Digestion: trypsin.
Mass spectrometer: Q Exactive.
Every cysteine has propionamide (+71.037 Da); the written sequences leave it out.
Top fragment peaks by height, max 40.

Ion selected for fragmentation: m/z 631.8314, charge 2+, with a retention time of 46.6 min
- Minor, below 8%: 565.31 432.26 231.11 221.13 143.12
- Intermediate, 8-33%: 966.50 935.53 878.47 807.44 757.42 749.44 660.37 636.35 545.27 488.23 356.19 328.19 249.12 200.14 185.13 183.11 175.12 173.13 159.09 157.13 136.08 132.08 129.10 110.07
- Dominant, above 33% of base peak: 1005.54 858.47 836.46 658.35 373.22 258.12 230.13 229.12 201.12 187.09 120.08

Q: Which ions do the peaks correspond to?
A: 175.12 [y1 +R], 373.22 [y3 +PT], 545.27 [y5 +GD], 658.35 [y6 +L], 757.42 [y7 +V], 858.47 [y8 +T], 1005.54 [y9 +F], 258.12 [b2 +AW], 356.19 [y3-17], 488.23 [b4-18], 230.13 [a2], 173.13 [int TV-28], 183.11 [int TV-18], 201.12 [int TV], 221.13 [int FT-28], 231.11 [int FT-18], 249.12 [int FT], 120.08 [immonium F], 159.09 [immonium W]

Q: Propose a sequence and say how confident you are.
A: AWFTVLGDPTR (99%)